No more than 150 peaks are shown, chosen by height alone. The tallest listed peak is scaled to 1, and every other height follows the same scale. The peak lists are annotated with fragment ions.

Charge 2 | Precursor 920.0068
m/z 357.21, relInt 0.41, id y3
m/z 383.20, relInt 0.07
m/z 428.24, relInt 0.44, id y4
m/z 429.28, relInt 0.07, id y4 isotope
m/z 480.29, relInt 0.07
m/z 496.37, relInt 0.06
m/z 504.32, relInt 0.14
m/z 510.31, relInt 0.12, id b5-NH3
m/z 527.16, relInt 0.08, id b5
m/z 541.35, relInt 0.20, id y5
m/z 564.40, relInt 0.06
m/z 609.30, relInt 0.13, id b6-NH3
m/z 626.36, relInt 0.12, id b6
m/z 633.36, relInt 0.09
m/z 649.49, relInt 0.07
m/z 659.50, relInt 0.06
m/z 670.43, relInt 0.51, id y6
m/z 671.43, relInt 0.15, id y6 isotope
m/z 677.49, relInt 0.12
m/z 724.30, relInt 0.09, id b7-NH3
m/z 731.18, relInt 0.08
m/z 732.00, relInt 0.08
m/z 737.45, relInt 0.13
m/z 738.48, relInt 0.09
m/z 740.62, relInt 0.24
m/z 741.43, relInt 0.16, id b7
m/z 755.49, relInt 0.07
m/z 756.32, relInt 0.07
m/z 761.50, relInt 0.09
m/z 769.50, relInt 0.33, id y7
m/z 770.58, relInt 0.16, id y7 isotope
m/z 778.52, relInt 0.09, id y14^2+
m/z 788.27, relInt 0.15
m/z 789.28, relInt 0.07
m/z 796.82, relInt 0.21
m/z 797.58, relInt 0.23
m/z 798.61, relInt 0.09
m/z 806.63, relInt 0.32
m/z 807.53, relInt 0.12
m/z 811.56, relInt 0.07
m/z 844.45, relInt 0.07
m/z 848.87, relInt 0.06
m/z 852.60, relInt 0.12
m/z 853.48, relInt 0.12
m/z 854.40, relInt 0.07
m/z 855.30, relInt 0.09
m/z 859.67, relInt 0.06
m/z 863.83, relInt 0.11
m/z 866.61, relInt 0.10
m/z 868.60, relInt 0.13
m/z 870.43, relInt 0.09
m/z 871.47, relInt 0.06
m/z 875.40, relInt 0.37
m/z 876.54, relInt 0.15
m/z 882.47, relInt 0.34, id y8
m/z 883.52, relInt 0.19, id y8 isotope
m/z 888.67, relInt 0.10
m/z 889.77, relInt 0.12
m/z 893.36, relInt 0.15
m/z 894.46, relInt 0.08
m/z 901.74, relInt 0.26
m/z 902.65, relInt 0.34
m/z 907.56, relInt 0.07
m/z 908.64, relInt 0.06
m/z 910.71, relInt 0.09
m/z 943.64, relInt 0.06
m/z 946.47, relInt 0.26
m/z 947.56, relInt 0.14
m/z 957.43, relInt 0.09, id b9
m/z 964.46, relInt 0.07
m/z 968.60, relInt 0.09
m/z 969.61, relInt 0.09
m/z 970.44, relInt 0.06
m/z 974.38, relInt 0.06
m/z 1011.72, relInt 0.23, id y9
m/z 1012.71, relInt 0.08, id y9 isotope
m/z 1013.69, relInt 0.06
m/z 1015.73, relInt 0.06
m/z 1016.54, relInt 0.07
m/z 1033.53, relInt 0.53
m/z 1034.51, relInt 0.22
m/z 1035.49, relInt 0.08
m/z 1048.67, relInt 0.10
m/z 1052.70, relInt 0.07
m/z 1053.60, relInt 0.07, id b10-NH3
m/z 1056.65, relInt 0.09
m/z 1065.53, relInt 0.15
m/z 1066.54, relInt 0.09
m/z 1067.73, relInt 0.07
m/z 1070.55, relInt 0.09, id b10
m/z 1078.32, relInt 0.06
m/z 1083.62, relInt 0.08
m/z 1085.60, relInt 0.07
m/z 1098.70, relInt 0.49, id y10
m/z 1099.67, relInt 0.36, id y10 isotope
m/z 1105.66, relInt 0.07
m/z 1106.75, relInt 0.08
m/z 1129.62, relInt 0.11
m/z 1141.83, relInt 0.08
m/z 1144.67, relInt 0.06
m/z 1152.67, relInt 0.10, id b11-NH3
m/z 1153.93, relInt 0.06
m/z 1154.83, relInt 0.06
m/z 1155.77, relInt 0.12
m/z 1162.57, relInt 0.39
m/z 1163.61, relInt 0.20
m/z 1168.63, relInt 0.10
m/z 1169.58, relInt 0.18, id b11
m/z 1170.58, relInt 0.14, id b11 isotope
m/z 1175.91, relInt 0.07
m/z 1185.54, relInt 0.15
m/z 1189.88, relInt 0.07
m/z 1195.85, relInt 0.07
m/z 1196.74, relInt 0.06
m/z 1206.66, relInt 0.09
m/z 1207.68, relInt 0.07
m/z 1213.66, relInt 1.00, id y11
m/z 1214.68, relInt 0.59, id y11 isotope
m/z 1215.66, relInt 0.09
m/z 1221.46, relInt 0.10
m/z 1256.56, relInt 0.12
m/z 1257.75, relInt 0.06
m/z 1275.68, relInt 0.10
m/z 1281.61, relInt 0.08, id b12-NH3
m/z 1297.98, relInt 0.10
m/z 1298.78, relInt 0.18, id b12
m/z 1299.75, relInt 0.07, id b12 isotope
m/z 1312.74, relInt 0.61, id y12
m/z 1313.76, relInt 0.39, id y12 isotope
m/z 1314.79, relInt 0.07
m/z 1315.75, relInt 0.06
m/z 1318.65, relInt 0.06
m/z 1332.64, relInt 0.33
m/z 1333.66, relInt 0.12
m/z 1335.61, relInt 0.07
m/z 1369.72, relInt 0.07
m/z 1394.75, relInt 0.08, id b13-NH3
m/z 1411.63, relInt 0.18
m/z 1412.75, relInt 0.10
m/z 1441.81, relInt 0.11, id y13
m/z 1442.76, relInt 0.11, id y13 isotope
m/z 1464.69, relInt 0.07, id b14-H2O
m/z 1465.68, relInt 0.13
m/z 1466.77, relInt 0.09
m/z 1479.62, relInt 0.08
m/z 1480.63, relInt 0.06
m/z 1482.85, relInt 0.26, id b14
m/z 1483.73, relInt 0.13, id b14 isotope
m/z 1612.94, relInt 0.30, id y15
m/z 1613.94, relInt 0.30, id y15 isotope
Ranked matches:
* LIGNEVDSELVELAPIK - very high, 99%
PTMs: none
Theoretical neutral mass: 1838.0037 Da
Error: -2.5 ppm
Bond coverage: 13 of 16
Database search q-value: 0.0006
Protein's organism: Butyrivibrio fibrisolvens
Precursor neutral mass: 1837.999 Da

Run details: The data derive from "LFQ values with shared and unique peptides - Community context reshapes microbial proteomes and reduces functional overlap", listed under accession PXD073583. Conditions of this sample: medium: YCFA medium. The peptides come from proteins digested with trypsin. The method of fragmentation was CID. Expect fragment mass errors of up to 0.5 m/z.